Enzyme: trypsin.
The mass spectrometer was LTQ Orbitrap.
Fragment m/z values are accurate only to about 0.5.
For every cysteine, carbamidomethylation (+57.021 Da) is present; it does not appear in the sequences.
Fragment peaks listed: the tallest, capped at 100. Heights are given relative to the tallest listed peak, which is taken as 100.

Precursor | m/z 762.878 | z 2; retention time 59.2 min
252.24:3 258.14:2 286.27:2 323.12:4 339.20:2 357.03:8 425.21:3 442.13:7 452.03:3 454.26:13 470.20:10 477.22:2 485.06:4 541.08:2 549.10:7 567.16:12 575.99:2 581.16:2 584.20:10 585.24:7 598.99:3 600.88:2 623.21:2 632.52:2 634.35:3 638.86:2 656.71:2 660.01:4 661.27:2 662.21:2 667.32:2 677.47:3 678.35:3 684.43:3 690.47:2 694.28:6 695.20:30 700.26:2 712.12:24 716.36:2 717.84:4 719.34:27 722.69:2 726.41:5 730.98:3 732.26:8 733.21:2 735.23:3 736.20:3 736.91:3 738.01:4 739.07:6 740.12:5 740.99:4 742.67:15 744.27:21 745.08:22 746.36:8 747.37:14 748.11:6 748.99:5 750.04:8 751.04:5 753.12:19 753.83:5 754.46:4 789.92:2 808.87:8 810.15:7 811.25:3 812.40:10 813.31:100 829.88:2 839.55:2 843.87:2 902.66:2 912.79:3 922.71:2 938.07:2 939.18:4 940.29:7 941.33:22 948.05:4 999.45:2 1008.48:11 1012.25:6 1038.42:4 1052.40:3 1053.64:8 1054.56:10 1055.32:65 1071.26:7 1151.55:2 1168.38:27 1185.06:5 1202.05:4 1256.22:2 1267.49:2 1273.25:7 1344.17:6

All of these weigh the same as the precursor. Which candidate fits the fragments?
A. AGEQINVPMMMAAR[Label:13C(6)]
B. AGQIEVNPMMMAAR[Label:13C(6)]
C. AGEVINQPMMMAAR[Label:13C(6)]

C, namely AGEVINQPMMMAAR[Label:13C(6)].

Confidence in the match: very strong, 99%
Ions assigned: 252.24 y2; 258.14 b3; 323.12 y3; 357.03 b4; 442.13 a5; 452.03 b5-H2O; 454.26 y4; 470.20 b5; 567.16 b6-NH3 or y5-H2O; 584.20 b6; 694.28 b7-H2O; 695.20 b7-NH3; 712.12 b7; 716.36 y6; 813.31 y7; 940.29 b9; 941.33 y8; 1038.42 y9-NH3; 1054.56 b10-NH3; 1055.32 y9; 1071.26 b10; 1168.38 y10